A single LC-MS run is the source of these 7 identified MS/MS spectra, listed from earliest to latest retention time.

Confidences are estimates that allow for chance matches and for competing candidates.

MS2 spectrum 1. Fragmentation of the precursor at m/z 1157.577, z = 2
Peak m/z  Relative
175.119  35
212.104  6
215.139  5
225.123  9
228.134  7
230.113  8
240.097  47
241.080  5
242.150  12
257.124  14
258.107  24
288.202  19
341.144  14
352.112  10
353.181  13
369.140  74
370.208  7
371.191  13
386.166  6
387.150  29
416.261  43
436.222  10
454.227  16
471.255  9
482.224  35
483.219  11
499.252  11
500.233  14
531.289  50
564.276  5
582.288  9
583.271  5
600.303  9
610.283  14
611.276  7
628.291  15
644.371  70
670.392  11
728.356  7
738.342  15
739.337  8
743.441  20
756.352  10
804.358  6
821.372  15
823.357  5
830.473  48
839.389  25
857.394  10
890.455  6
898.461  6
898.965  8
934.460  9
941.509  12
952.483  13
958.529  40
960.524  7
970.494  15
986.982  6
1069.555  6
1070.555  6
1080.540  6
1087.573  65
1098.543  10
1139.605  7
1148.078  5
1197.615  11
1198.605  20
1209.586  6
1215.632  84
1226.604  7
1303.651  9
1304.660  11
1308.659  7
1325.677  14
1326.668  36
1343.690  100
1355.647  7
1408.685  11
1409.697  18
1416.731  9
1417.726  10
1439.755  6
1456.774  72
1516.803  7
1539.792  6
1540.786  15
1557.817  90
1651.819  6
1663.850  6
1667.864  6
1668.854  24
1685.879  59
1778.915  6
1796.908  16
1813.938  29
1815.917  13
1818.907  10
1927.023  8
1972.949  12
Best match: EQELQQTLQQEQSVLDQLR at M+1
Conf.: very likely, 90%
Bonds covered: 17 of 18
Labelled peaks:
y1 175.12
internal TL 215.14
a2 230.11
b2-H2O 240.10
b2-NH3 241.08
internal LQ 242.15
internal QQ 257.12
b2 258.11
y2 288.20
internal QEL-H2O 353.18
b3-H2O 369.14
internal LQQ 370.21
internal QEL 371.19
internal QQE 386.17
b3 387.15
y3 416.26
internal LQQT 471.26
b4-H2O 482.22
internal QELQ 499.25
b4 500.23
y4 531.29
b5-H2O 610.28
b5 628.29
y5 644.37
a6 728.36
b6-H2O 738.34
y6 743.44
b6 756.35
y7 830.47
b7-H2O 839.39
b7 857.39
y15-H2O 2+ 898.46
y15-NH3 2+ 898.97
y8-NH3 941.51
y8 958.53
y9-H2O 1069.56
y9-NH3 1070.56
b9-H2O 1080.54
y9 1087.57
b9 1098.54
p-H2O 2+ 1148.08
y10-H2O 1197.62
y10-NH3 1198.61
y10 1215.63
b10 1226.60
y11-H2O 1325.68
y11-NH3 1326.67
y11 1343.69
b11 1355.65
y12-NH3 1439.76
y12 1456.77
y13-NH3 1540.79
y13 1557.82
y14-H2O 1667.86
y14-NH3 1668.85
y14 1685.88
y15-NH3 1796.91
y15 1813.94
y16 1927.02

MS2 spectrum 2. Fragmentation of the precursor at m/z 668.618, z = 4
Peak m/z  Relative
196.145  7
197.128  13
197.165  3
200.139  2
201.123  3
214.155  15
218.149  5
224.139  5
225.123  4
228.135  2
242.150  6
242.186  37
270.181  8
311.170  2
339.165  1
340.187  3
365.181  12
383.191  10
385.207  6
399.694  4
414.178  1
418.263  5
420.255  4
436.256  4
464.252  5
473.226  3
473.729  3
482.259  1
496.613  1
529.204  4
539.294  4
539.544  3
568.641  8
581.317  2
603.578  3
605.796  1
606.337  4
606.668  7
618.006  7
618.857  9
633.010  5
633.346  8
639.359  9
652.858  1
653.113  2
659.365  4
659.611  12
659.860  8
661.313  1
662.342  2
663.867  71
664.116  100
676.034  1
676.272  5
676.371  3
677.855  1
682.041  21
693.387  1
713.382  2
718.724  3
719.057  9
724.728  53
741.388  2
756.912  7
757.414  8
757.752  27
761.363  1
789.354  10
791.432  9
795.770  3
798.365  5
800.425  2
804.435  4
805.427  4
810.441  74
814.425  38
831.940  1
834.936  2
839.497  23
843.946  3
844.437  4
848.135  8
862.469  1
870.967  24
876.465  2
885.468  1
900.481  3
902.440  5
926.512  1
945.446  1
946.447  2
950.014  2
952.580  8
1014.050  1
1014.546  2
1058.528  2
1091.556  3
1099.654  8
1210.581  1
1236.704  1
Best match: QLGTVQQVISERVTQLTREELSR at M+1
Conf.: very likely, 85%
Bonds covered: 10 of 22
Labelled peaks:
internal VQ-CO 200.14
internal TV 201.12
a2 214.16
b2-H2O 224.14
b2-NH3 225.12
internal VQ 228.14
b2 242.15
b4-NH3 383.19
b5-NH3 482.26
y12 3+ 496.61
y14 3+ 568.64
y15 3+ 606.34
y15 3+ isotope 606.67
y16 3+ 639.36
p-H2O 4+ 663.87
p-NH3 4+ 664.12
y17 3+ 682.04
y18 3+ 724.73
y19 3+ 757.75
y20 3+ 791.43
y13-NH3 2+ 800.43
y21 3+ 810.44
y14-NH3 2+ 843.95
y22 3+ 848.14
y15-NH3 2+ 900.48
y16-NH3 2+ 950.01
y17-NH3 2+ 1014.05
y17-NH3 2+ isotope 1014.55

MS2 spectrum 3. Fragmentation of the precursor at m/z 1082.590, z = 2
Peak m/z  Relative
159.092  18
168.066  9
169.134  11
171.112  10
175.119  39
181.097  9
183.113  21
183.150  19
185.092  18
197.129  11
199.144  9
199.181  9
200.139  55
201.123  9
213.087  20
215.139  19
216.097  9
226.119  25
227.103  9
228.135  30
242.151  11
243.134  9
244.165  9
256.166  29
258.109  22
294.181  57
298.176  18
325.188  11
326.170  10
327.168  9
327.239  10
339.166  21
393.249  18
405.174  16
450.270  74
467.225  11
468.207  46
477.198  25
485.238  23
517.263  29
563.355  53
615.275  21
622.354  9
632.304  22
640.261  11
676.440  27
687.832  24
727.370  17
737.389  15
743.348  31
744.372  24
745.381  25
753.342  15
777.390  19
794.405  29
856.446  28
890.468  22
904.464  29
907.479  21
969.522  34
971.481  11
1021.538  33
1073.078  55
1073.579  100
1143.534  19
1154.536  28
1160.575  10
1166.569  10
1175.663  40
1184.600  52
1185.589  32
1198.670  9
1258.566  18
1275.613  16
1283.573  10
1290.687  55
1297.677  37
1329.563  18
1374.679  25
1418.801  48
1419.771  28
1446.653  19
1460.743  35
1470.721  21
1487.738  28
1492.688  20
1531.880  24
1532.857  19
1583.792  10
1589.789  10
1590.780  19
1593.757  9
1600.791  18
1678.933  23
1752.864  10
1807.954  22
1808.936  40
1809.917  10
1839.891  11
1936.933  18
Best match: QVQEFLKDGDDVIIIGVFK at M+1
Conf.: very likely, 90%
Bonds covered: 14 of 18
Labelled peaks:
internal IG 171.11
a2 200.14
b2 228.14
internal QE 258.11
y2 294.18
b3-NH3 339.17
y3 393.25
internal QEF 405.17
y4 450.27
b4-H2O 467.23
b4-NH3 468.21
b4 485.24
y5 563.36
b5-NH3 615.28
b5 632.30
y6 676.44
b12 2+ 687.83
b6-H2O 727.37
b13 2+ 744.37
b6 745.38
b7-NH3 856.45
b8-NH3 971.48
p-H2O 2+ 1073.08
p-NH3 2+ 1073.58
b10-NH3 1143.53
b10 1160.58
y11 1175.66
b11-NH3 1258.57
y12 1290.69
b12 1374.68
y13 1418.80
b13-NH3 1470.72
b13 1487.74
y14 1531.88
b14-NH3 1583.79
b14 1600.79
y15 1678.93
y16 1807.95

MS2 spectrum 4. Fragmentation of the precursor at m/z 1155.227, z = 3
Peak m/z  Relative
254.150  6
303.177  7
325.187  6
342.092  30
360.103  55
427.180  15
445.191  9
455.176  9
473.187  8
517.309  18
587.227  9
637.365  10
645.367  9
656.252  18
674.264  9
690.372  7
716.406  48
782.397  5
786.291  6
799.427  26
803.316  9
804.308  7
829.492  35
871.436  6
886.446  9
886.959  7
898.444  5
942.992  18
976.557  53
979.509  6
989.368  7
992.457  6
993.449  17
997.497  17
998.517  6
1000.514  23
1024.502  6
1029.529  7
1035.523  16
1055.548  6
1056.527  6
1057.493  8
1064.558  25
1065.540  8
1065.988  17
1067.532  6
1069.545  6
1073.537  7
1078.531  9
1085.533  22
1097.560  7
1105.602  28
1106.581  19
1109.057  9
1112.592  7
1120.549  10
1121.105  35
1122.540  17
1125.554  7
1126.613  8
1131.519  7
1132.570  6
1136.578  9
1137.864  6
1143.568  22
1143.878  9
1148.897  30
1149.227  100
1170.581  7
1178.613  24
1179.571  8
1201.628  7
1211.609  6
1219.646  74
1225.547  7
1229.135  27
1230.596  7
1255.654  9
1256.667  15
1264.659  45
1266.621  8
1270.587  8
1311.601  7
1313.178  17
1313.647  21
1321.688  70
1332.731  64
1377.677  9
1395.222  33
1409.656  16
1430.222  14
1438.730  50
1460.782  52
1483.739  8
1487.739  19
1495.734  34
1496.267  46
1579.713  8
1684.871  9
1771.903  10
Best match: EDDLNSFNATDLKDLSSHQLNEFLAQTLQR at M+1
Conf.: very likely, 90%
Bonds covered: 26 of 29
Labelled peaks:
y2 303.18
b3-H2O 342.09
b3 360.10
a4 445.19
b4-H2O 455.18
b4 473.19
y4 517.31
b5 587.23
y5 645.37
b6-H2O 656.25
b6 674.26
y6 716.41
y13 2+ 799.43
b7-H2O 803.32
b7-NH3 804.31
y7 829.49
y15 2+ 886.45
y16 2+ 942.99
y8 976.56
b9-NH3 989.37
b18-NH3 2+ 993.45
y17 2+ 1000.51
y18-H2O 2+ 1055.55
y18 2+ 1064.56
b19 2+ 1065.99
y28 3+ 1073.54
y9 1105.60
y19-NH3 2+ 1112.59
y19 2+ 1121.11
b20 2+ 1122.54
p-H2O 3+ 1148.90
p-NH3 3+ 1149.23
y20 2+ 1178.61
y10-H2O 1201.63
y10 1219.65
y21 2+ 1229.14
y22-H2O 2+ 1255.65
y22 2+ 1264.66
y23-NH3 2+ 1313.18
y23 2+ 1321.69
y11 1332.73
y24 2+ 1395.22
b25 2+ 1409.66
y25-NH3 2+ 1430.22
y25 2+ 1438.73
y12 1460.78
y26 2+ 1495.73
y14 1684.87
y15 1771.90

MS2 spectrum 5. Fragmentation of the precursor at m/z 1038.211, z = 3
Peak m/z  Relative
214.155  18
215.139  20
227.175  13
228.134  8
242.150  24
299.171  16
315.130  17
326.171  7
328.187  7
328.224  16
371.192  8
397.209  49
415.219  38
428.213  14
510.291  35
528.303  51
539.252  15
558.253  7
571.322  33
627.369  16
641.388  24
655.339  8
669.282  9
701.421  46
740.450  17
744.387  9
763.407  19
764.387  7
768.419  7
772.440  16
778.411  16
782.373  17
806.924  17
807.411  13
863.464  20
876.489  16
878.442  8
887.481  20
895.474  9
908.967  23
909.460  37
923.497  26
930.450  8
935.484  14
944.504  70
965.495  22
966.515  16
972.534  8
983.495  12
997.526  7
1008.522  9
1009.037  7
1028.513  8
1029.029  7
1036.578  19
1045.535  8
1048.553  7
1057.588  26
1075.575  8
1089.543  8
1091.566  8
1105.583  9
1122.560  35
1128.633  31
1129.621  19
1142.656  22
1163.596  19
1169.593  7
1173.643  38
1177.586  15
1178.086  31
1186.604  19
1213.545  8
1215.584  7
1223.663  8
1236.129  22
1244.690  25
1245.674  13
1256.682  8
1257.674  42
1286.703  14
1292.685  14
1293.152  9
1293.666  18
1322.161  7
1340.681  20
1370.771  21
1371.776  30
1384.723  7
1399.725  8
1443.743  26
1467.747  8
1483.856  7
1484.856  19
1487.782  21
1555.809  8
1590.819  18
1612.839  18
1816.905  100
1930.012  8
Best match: AEITLLVQGQELPEFWEALGGEPSEIKK at M+1
Conf.: very likely, 90%
Bonds covered: 16 of 27
Labelled peaks:
internal IT 215.14
internal LL 227.18
internal VQ 228.13
internal ALG 242.15
internal ALGG 299.17
internal GQE 315.13
internal ITL 328.22
internal QEL 371.19
b4-H2O 397.21
b4 415.22
internal GQEL 428.21
b5-H2O 510.29
b5 528.30
b6 641.39
y6 701.42
b7 740.45
y8 887.48
y16 2+ 908.97
y16 2+ isotope 909.46
y9 944.50
y17 2+ 965.50
b10-NH3 1036.58
y10 1057.59
y20 2+ 1122.56
y11 1128.63
y21-H2O 2+ 1177.59
y21-NH3 2+ 1178.09
y21 2+ 1186.60
y22 2+ 1236.13
y12 1257.67
y23 2+ 1292.69
y24-NH3 2+ 1340.68
y25 2+ 1399.73
y13 1443.74
y14 1590.82
y16 1816.91
y17 1930.01

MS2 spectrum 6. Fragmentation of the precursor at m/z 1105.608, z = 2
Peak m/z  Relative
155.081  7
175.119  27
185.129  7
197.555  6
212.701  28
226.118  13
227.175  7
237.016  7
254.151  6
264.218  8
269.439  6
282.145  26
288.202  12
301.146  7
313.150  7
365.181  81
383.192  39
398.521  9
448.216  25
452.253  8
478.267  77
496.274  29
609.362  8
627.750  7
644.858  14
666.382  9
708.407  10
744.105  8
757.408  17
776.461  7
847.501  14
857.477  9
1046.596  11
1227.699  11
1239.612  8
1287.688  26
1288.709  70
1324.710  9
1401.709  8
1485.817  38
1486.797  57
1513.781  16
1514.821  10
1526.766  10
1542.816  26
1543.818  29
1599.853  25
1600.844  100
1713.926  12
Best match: [+42.0106]-QLTLLGGPTPNTGAALEFVLR
Conf.: very likely, 90%
Bonds covered: 8 of 20
Labelled peaks:
y1 175.12
y2 288.20
b7-NH3 708.41
y6 776.46
y7 847.50
y12 1287.69
y14 1485.82
y15 1542.82
y15 isotope 1543.82
y16 1599.85

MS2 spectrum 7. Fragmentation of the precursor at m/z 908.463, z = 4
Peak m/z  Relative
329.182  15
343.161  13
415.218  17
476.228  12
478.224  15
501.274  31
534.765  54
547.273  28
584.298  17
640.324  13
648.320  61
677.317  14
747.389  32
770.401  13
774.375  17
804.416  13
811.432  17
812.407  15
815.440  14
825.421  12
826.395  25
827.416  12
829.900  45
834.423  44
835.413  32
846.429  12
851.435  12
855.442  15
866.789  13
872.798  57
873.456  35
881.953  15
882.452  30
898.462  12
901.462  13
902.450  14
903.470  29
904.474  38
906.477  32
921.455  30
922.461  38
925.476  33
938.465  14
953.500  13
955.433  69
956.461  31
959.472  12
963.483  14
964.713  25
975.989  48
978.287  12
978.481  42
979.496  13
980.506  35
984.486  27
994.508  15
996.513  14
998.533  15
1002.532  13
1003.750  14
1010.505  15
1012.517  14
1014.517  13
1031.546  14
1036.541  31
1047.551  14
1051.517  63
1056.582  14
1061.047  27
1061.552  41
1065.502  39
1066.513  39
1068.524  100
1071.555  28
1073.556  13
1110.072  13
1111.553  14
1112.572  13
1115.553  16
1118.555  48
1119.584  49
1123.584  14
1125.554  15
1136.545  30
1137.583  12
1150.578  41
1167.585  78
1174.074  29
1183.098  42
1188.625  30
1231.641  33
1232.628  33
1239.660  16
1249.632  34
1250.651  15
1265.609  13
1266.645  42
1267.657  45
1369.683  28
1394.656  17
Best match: QLNHFWEIVVQDGITLITKEEASGSSVTAEEAK at M+1
Conf.: very likely, 90%
Bonds covered: 21 of 32
Labelled peaks:
y3-H2O 329.18
internal VQD 343.16
y4 476.23
b7 2+ 478.22
b8 2+ 534.77
y5 547.27
b9 2+ 584.30
b5 640.32
y6 648.32
y7 747.39
b6 826.40
y8 834.42
b15-H2O 2+ 881.95
b15-NH3 2+ 882.45
y9 921.46
y9 isotope 922.46
y18 2+ 925.48
b7 955.43
y19 2+ 975.99
y10 978.48
b8-NH3 1051.52
y21 2+ 1061.05
y21 2+ isotope 1061.55
y11 1065.50
y11 isotope 1066.51
b8 1068.52
y22-NH3 2+ 1110.07
y22 2+ 1118.56
y12 1136.55
b9-NH3 1150.58
b9 1167.59
y23-NH3 2+ 1174.07
b10-NH3 1249.63
y13 1265.61
b10 1266.65
b10 isotope 1267.66
y14 1394.66

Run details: Taxon: Homo sapiens. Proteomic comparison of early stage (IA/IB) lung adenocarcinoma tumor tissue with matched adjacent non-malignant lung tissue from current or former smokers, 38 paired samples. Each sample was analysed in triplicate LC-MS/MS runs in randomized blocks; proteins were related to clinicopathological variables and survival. Sample conditions: material: lung tissue; clinical group: lung adenocarcinoma tumor; method: nanoLC-MS/MS, Q Exactive Plus, data-dependent, label-free. Peptides were generated by digestion with trypsin. Acquired with HCD fragmentation.